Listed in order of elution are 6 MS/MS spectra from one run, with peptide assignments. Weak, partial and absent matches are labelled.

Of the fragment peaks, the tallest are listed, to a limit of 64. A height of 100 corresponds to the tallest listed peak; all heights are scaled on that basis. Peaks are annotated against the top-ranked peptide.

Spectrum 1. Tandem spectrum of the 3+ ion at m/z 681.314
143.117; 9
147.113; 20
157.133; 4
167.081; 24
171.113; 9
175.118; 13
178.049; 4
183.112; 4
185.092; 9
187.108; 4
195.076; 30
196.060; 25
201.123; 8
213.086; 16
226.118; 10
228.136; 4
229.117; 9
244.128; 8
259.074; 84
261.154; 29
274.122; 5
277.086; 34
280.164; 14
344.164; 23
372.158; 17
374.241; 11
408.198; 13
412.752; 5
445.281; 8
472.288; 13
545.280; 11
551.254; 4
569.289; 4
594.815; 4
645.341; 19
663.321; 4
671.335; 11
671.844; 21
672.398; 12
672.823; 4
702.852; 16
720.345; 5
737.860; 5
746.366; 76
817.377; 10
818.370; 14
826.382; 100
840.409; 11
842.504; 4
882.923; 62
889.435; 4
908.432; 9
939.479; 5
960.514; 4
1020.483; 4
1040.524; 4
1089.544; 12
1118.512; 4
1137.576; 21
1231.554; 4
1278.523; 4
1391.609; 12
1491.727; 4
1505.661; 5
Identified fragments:
y1+: 147.113
y2+: 261.154
y3+: 374.241
y4+: 445.281
y8+: 960.514
y9+: 1089.544
y9++: 545.280
y10++: 594.815
y11++: 645.341
y12++: 702.852
y13+: 1491.727
y13++: 746.366
y14++: 826.382
y14+++: 551.254
y15++: 882.923
b2+: 277.086
y2-NH3+: 244.128
y13-NH3++: 737.860
y14-H2O++: 817.377
b2-CH4SO+: 213.086
b2-H2O+: 259.074
b3-H2O+: 372.158
TV-H2O internal: 183.112
TV internal: 201.123
LN internal: 228.136
VE internal: 229.117
IC(+57.02) internal: 274.122
Assignment: EM(+15.99)IC(+57.02)SDTVEERETALNK via the M+1 peak
How sure: very strong, 99%
Mods: oxidation on M2 and carbamidomethylation on C4 | Theoretical neutral mass: 2039.9140 Da | Bonds covered: 12 of 16 | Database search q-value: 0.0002 | Order taken from the database: E1-M2, E10-T13

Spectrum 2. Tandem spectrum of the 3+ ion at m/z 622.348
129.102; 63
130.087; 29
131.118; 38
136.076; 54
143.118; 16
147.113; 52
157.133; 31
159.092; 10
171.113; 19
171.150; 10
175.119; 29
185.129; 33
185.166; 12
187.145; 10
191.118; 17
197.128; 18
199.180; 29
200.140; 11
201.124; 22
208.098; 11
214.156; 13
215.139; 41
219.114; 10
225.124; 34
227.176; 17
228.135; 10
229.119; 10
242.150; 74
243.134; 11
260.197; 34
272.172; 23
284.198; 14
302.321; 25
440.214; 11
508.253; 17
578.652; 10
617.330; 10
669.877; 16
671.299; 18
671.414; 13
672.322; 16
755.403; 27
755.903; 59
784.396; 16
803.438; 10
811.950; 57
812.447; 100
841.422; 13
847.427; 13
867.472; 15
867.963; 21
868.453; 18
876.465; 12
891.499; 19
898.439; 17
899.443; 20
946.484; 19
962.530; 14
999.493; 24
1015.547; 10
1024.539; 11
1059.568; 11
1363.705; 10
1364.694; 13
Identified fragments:
y1+: 147.113
y2+: 260.197
y11++: 669.877
y13++: 755.903
y14++: 812.447
y15++: 876.465
b2+: 242.150
y1-H2O+: 129.102
y1-NH3+: 130.087
y14-H2O++: 803.438
y15-H2O++: 867.472
y15-NH3++: 867.963
b2-NH3+: 225.124
a2+: 214.156
Imm-Y: 136.076
Assignment: IQIGN(+0.98)TYEGRPIYVLK
How sure: weak, 50%
Lower-ranked matches: IQIGNTYEGRPIYVLK via the M+1 peak, very weak, 30%

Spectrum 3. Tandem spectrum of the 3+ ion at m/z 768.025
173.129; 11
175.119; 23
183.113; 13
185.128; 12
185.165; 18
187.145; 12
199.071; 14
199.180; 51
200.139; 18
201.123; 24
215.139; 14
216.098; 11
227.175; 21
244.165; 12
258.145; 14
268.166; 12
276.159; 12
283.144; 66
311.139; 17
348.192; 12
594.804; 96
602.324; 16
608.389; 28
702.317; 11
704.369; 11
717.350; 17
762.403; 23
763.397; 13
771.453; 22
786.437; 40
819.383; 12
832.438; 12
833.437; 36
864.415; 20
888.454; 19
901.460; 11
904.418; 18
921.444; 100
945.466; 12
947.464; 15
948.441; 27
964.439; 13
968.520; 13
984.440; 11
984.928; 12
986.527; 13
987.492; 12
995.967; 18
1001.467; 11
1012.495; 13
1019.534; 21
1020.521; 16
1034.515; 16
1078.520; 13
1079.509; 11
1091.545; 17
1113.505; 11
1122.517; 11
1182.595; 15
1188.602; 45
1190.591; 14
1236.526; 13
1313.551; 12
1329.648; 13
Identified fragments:
y2+: 276.159
y7+: 762.403
y8+: 833.437
y10+: 1019.534
y11+: 1182.595
y12+: 1329.648
y18++: 995.967
b2+: 311.139
y2-H2O+: 258.145
a2+: 283.144
Assignment: YFTDNTTEFYSVAGSVKDEK via the M+1 peak
How sure: strong, 90%
Mods: none | Theoretical neutral mass: 2300.0485 Da | Bonds covered: 7 of 19 | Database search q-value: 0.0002 | Order taken from the database: Y1-F2, T3-E8, S11-V12, G14-D18, E19-K20

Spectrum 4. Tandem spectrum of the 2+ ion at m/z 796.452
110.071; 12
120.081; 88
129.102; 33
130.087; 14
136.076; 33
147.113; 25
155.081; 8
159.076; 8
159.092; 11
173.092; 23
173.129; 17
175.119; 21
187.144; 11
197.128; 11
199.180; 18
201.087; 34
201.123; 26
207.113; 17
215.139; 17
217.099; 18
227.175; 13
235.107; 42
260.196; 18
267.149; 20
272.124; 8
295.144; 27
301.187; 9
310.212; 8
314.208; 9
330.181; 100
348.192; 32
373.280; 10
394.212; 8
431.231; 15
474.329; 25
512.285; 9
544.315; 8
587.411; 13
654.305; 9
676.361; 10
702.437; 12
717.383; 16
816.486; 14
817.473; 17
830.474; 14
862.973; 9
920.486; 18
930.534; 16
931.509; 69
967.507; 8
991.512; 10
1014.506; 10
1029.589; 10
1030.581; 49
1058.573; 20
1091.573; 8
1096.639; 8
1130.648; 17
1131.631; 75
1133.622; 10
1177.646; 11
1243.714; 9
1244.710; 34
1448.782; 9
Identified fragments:
y1+: 147.113
y2+: 260.196
y3+: 373.280
y4+: 474.329
y5+: 587.411
y6+: 702.437
y7+: 816.486
y8+: 931.509
y9+: 1030.581
y10+: 1131.631
y11+: 1244.710
b2+: 235.107
b3+: 348.192
y1-H2O+: 129.102
y1-NH3+: 130.087
b2-H2O+: 217.099
b3-H2O+: 330.181
b5-H2O+: 544.315
a2+: 207.113
SI-CO internal: 173.129
LT-CO internal: 187.144
LT-H2O internal: 197.128
IL-CO internal: 199.180
SI internal: 201.123
LT internal: 215.139
IL internal: 227.175
SIL internal: 314.208
Imm-F: 120.081
Assignment: FSILTVN(+0.98)NDITLLK
How sure: moderate, 65%
Lower-ranked matches: FSILTVNN(+0.98)DITLLK, very weak, 35%

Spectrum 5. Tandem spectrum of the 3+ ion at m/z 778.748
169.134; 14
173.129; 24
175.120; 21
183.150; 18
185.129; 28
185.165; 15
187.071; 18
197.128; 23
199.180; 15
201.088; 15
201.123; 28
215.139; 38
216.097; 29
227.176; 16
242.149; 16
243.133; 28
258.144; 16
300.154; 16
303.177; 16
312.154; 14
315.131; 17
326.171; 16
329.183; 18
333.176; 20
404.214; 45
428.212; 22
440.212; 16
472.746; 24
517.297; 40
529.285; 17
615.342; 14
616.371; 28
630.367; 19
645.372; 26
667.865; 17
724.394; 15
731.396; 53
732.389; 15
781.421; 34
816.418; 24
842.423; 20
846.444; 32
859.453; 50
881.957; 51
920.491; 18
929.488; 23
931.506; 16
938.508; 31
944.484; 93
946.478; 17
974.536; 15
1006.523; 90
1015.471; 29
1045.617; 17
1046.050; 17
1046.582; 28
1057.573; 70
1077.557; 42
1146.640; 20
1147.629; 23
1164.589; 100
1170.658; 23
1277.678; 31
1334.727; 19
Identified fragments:
y11+: 1146.640
y13+: 1334.727
y13++: 667.865
y14++: 724.394
y16++: 846.444
y17++: 881.957
y18++: 938.508
y20++: 1046.050
b2+: 243.133
y2-NH3+: 201.123
y6-H2O+: 615.342
y18-H2O++: 929.488
b3-H2O+: 312.154
b4-H2O+: 440.212
a2+: 215.139
LAD internal: 300.154
LSQ internal: 329.183
Assignment: ELSQLADEISTGLETLKADTAK via the M+1 peak
How sure: strong, 85%
Mods: none | Theoretical neutral mass: 2332.2010 Da | Bonds covered: 7 of 21 | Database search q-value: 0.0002 | Order taken from the database: E1-L2, S3-Q4, D7-E8, S10-T11, G12-K22

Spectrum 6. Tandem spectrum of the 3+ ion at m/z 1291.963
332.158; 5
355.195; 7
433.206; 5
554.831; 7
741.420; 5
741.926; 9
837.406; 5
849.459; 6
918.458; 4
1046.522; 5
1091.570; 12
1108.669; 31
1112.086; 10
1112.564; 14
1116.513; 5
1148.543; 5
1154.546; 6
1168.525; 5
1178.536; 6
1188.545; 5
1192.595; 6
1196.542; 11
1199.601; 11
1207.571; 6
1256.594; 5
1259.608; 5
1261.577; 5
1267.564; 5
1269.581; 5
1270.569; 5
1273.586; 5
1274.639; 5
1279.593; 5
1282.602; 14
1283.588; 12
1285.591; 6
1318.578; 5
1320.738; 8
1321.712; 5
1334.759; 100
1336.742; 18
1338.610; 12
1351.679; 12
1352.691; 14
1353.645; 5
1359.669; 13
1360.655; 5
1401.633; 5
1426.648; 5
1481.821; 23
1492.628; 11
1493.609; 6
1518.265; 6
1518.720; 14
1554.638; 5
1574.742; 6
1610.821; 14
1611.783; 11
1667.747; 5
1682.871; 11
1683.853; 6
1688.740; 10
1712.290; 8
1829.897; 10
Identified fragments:
y10+: 1108.669
y10++: 554.831
y12+: 1334.759
y13+: 1481.821
y13++: 741.420
y26++: 1518.265
b8+: 837.406
b13+: 1492.628
b15+: 1688.740
b22++: 1269.581
y3-H2O+: 355.195
b3-H2O+: 332.158
b4-H2O+: 433.206
y13++ isotope: 741.926
Assignment: FTTTGDTIC(+57.02)DDQHPVILESMEFPEPVIELAIEPK via the M+2 peak
How sure: weak, 60%

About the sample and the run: The digesting enzyme was trypsin.